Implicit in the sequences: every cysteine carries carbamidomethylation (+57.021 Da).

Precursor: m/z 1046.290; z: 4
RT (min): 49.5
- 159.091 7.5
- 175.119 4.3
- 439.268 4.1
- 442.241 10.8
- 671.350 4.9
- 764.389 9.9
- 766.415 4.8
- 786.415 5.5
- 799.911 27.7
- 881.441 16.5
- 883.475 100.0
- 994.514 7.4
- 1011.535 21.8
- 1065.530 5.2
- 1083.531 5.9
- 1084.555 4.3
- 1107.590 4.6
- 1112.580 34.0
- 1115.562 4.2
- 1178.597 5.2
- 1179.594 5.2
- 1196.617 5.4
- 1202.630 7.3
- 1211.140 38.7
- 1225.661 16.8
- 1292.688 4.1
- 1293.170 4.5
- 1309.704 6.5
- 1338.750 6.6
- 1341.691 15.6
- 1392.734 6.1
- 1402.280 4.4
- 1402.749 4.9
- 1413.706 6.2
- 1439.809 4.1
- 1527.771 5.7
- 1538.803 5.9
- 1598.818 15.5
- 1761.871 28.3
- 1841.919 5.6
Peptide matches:
1) FNLTPVAHNLYAWAYPGAAGILADSETLLTQPNNQAAIR	0.90
Modified residues: none; Formula: C190H289N51O56; Monoisotopic mass: 4181.1334 Da; Intensity explained: 84%; From protein: Uncharacterized protein (FEAC_24890, A0A0D8FRP0); Residues: 130-168; Taxon: Ferrimicrobium acidiphilum; Precursor neutral mass: 4181.131 Da; Residues whose order the peaks leave open: F1-N9, Y11-A12, P16-L22, A23-E26, N33-I38
Assigned peaks:
Imm-W	159.09
y1	175.12
y8++	442.24
b12++	671.35
b13++	764.39
y7	786.42
b14++	799.91
b15++	881.44
y8	883.48
b9	994.51
y9	1011.54
b10	1107.59
y10	1112.58
y24-NH3++	1202.63
y24++	1211.14
y11	1225.66
y25++	1292.69
y12	1338.75
b12	1341.69
b27-H2O++	1413.71
y13	1439.81
b13	1527.77
b14	1598.82
b15	1761.87
y17	1841.92

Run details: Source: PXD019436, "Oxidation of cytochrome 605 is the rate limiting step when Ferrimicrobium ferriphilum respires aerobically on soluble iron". Biological source: Ferrimicrobium acidiphilum DSM 19497. Conditions of this sample: strain: DSM 19497; material: cells. Protease used: trypsin. Fragment spectra were generated by HCD and measured on Orbitrap Fusion.